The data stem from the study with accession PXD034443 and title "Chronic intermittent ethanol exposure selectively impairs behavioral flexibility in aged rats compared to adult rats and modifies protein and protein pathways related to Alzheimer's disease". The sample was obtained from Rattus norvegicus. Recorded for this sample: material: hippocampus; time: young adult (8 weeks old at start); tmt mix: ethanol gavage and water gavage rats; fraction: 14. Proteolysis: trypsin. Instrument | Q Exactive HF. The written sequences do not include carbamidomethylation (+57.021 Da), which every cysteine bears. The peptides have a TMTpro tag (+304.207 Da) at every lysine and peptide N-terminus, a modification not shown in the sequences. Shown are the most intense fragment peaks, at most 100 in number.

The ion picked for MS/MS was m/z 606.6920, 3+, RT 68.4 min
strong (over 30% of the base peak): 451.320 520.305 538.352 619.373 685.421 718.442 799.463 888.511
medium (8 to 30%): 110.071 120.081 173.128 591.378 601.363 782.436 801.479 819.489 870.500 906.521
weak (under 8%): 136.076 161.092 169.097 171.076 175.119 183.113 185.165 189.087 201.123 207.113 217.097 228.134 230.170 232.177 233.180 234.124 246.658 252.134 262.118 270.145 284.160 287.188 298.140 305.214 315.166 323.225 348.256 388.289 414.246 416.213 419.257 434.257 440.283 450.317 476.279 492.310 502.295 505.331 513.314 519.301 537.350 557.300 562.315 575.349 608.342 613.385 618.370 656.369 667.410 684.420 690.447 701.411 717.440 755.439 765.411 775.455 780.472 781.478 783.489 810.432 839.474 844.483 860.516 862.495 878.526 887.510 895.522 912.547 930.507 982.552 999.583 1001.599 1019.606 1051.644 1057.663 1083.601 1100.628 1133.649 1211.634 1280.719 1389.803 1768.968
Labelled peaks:
| m/z | ion |
|---|---|
| 451.320 | y1 |
| 538.352 | y2 |
| 685.421 | y3 |
| 799.463 | y4 |
| 912.547 | y5 |
| 999.583 | y6 |
| 1100.628 | y7 |
| 419.257 | b1 |
| 520.305 | b2 |
| 619.373 | b3 |
| 718.442 | b4 |
| 819.489 | b5 |
| 906.521 | b6 |
| 1019.606 | b7 |
| 1133.649 | b8 |
| 1280.719 | b9 |
| 667.410 | y3-H2O |
| 782.436 | y4-NH3 |
| 895.522 | y5-NH3 |
| 982.552 | y6-NH3 |
| 1083.601 | y7-NH3 |
| 502.295 | b2-H2O |
| 601.363 | b3-H2O |
| 701.411 | b4-NH3 |
| 801.479 | b5-H2O |
| 888.511 | b6-H2O |
| 1001.599 | b7-H2O |
| 492.310 | a2 |
| 591.378 | a3 |
| 690.447 | a4 |
| 878.526 | a6 |
| 161.092 | internal TS-CO |
| 171.076 | internal TS-H2O |
| 173.128 | internal TV-CO |
| 183.113 | internal TV-H2O |
| 189.087 | internal TS |
| 201.123 | internal TV |
| 228.134 | internal IN |
| 234.124 | internal NF-CO |
| 262.118 | internal NF |
| 315.166 | internal SIN |
| 416.213 | internal TSIN |
| 120.081 | imm. F |
| 305.214 | intact tag |
Peptide matches:
1. NTVVTSINFSK	near certain
Precursor mass error: -0.1 ppm; Bonds covered: 10 of 10; Protein match: Leucine rich repeat containing 40 (Lrrc40, A0A8I6GL58); Position in protein: 424-434; Residues the ladder does not order: none